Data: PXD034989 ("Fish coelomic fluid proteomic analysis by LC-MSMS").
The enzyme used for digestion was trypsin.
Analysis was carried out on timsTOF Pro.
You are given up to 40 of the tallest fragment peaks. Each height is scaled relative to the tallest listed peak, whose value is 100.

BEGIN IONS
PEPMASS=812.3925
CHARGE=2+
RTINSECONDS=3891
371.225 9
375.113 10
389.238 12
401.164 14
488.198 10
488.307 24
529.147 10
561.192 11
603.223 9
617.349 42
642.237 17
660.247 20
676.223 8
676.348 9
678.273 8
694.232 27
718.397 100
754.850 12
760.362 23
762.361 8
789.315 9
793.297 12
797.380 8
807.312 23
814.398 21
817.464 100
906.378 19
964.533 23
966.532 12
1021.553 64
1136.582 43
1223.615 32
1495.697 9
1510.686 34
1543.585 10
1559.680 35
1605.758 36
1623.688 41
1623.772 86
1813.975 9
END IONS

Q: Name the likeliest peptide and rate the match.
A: IDGDSDGFVTEVELK
Probability correct: 0.99

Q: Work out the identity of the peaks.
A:
371.225  y3-H2O
375.113  internal-DGDS
389.238  y3
401.164  b4
488.198  b5
488.307  y4
603.223  b6
617.349  y5
642.237  b7-H2O
660.247  b7
718.397  y6
807.312  b8
817.464  y7
906.378  b9
964.533  y8
1021.553  y9
1136.582  y10
1223.615  y11
1510.686  y14
1623.772  precursor

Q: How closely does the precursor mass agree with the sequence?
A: With a calculated m/z of 812.3910, the error comes to +1.8 ppm.